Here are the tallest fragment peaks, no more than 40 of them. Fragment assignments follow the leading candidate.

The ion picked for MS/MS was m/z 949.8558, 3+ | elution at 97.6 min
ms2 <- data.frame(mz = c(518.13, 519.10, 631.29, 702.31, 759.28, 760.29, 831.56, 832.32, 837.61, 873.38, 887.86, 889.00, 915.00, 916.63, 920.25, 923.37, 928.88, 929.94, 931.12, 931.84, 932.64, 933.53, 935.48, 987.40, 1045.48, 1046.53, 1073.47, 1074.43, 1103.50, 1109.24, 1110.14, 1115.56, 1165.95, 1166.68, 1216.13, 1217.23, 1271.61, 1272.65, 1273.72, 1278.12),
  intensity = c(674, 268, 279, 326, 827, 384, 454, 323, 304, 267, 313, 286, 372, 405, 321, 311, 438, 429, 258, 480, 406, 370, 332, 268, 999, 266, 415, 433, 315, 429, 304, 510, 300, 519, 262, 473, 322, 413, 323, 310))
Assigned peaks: b19++ = 1045.48 | y7+ = 759.28 | y4+ = 518.13 | b17++ = 931.84 | b15++ = 831.56 | b21++ = 1109.24 | y10+ = 1073.47 | y7+ M+1 = 760.29 | y6+ = 702.31 | b24-H2O++ or b11-H2O+ = 1271.61 | b9+ = 1103.50 | b16++ = 887.86 | y18++ = 923.37 | b22++ = 1165.95 | y5+ = 631.29 | y4+ M+1 = 519.10 | y17++ = 873.38 | b23++ = 1216.13
Candidate: (+57.02)-LLLYSNQLTSVDSGLLSNLGALTELR [very low, 30%]
Observed mass: 2846.546 Da

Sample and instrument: The peptides result from digestion with trypsin. Acquired with CID fragmentation. Fragments were measured at unit resolution, so match them within 0.5 m/z.